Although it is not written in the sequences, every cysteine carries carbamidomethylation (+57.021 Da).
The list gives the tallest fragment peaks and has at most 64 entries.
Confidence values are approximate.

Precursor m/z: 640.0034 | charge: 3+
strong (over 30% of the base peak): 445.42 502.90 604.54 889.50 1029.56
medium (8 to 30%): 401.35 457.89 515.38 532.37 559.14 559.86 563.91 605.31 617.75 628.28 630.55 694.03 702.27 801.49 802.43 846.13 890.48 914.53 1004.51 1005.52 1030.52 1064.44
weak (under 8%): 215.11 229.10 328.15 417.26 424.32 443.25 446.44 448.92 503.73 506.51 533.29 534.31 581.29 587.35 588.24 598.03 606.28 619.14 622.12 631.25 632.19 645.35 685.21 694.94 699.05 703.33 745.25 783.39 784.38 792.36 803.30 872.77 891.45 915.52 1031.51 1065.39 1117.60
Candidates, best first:
1. QVPVYDVLDPFLDELR, probability 0.99
Modifications: none | Elemental formula: C89H136N20O27 | Monoisotopic mass: 1916.9884 Da | Share of listed intensity explained: 70% | Backbone bonds with an ion: 11 of 15 | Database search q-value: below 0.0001 | Precursor neutral mass: 1916.988 Da | Order not fixed by the main ion series: Q1-V2, P3-V4, E14-R16
What each peak is: 417.26 -> y3 +ELR, 532.37 -> y4 +D, 645.35 -> y5 +L, 792.36 -> y6 +F, 889.50 -> y7 +P, 445.42 -> y7++, 1004.51 -> y8 +D, 502.90 -> y8++, 1117.60 -> y9 +L, 559.14 -> y9++, 846.13 -> y14++, 424.32 -> b4, 587.35 -> b5 +Y, 702.27 -> b6 +D, 801.49 -> b7 +V, 401.35 -> b7++, 914.53 -> b8 +L, 457.89 -> b8++, 1029.56 -> b9 +D, 515.38 -> b9++, 563.91 -> b10++ +P, 694.03 -> b12++ +FL, 783.39 -> b7-H2O, 784.38 -> b7-NH3, 448.92 -> b8-H2O++, 628.28 -> y5-NH3 or b11-H2O++, 533.29 -> y4 isotope, 703.33 -> b6 isotope, 802.43 -> b7 isotope, 890.48 -> y7 isotope, 915.52 -> b8 isotope, 1005.52 -> y8 isotope, 1030.52 -> b9 isotope

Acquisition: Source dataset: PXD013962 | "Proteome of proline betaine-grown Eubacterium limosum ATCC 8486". Organism of origin: Eubacterium limosum. The sample: strain: ATCC 8486; material: cells; medium: defined medium with 50 mM proline betaine; treatment: growth substrate proline betaine. Protein digestion was performed with trypsin. Mass spectrometer: Orbitrap Fusion. Fragment tolerance: 0.5 m/z.